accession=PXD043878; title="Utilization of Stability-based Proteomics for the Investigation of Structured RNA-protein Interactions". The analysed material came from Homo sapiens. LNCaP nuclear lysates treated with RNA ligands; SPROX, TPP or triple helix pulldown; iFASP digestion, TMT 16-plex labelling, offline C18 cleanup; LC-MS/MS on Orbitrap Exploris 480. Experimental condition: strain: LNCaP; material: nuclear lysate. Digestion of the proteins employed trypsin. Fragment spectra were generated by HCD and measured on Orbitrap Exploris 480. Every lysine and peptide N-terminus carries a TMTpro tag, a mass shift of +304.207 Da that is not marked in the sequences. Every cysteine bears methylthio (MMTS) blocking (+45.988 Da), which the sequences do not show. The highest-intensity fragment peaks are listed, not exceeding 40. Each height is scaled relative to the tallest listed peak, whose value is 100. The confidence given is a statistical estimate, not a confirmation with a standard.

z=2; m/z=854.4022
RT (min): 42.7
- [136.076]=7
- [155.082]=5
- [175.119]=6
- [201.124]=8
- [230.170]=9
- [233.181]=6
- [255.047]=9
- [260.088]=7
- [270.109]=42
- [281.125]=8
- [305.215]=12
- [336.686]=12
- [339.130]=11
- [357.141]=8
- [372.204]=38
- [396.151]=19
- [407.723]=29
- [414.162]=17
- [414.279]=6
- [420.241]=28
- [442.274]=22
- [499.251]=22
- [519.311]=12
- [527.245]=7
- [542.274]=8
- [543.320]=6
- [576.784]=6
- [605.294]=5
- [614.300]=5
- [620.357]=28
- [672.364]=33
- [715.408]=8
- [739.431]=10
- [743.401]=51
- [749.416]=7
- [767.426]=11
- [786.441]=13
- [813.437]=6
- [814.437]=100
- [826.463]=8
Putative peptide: HTEAAPGDSGLISC
Estimated probability: 0.99
Mods: only the fixed ones
Formula: C64[13C]7H115N17[15N]2O25S2
Intensity explained: 56%
Backbone bonds with an ion: 8 of 13
Peak assignments: 255.047 -> y2 | 442.274 -> b1 | 543.320 -> b2 | 672.364 -> b3 | 743.401 -> b4 | 814.437 -> b5 | 542.274 -> b8++ | 614.300 -> b10++ | 576.784 -> b9-H2O++ | 605.294 -> b10-H2O++ | 414.279 -> a1 | 715.408 -> a4 | 786.441 -> a5 | 260.088 -> int GDS | 270.109 -> int PGD | 357.141 -> int PGDS | 414.162 -> int PGDSG | 527.245 -> int PGDSGL | 305.215 -> intact tag